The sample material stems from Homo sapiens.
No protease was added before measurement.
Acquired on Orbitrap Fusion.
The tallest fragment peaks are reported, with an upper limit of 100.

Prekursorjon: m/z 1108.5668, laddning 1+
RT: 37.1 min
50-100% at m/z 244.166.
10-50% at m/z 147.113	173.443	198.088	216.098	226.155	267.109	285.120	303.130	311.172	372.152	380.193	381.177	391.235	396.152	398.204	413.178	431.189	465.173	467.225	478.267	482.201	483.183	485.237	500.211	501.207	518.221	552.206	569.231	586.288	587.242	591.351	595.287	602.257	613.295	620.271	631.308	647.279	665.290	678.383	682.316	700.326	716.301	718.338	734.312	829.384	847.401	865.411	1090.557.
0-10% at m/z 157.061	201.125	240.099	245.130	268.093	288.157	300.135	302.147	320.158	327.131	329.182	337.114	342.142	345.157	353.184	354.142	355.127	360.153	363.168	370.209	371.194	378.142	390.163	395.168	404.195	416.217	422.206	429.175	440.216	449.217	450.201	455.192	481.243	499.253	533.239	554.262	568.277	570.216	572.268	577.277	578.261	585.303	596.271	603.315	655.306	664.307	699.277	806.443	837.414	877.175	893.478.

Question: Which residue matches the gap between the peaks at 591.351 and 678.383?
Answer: Observed 87.032, residue mass 87.032, matched to serine (S).

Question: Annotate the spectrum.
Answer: 147.113 is y1, 244.166 is y2, 391.235 is y3, 478.267 is y4, 591.351 is y5, 678.383 is y6, 806.443 is y7, 893.478 is y8, 216.098 is b3, 303.130 is b4, 431.189 is b5, 518.221 is b6, 631.308 is b7, 718.338 is b8, 865.411 is b9, 226.155 is y2-18, 413.178 is b5-18, 500.211 is b6-18, 613.295 is b7-18, 700.326 is b8-18, 847.401 is b9-18, 603.315 is a7, 837.414 is a9, 1090.557 is precursor-18, 201.125 is int SL, 245.130 is int FP, 288.157 is int SLS, 311.172 is int QSL-18, 329.182 is int QSL, 360.153 is int GSSQ, 390.163 is int SSQS, 416.217 is int SQSL

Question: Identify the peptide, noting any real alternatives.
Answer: AGSSQSLSFPK
How sure: high, 99%

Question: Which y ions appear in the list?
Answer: y1, y2, y3, y4, y5, y6, y7 and y8.

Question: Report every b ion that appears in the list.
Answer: b3, b4, b5, b6, b7, b8 and b9.

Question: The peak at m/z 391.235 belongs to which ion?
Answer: The signal at m/z 391.235 corresponds to y3, namely the last 3 residues (FPK), charge 1+.